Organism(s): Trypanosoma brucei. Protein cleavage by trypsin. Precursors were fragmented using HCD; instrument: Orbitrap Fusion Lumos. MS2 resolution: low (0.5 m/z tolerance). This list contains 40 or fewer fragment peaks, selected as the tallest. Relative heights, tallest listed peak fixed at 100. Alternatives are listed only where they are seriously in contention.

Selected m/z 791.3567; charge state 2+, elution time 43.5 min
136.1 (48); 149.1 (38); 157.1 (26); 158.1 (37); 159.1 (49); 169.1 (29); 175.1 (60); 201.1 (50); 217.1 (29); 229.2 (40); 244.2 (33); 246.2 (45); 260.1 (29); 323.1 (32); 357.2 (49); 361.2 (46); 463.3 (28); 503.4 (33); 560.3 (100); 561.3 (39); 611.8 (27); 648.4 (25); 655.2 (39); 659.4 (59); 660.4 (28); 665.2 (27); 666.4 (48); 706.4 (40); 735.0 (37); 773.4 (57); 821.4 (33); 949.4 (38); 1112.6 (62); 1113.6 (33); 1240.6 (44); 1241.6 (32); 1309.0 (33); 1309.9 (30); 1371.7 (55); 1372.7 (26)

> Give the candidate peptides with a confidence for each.
* IPMQYQDESEWR - 99%

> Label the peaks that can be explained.
y1 = 175.1, y2 = 361.2, y5 = 706.4, y6 = 821.4, y7 = 949.4, y8 = 1112.6, y9 = 1240.6, y10 = 1371.7, y11++ = 735.0, y1-H2O = 157.1, y4-NH3 = 560.3, y9-H2O++ = 611.8, immonium Y = 136.1, immonium W = 159.1, y4-NH3 isotope = 561.3, y8 isotope = 1113.6, y9 isotope = 1241.6, y10 isotope = 1372.7

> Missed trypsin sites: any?
None were missed.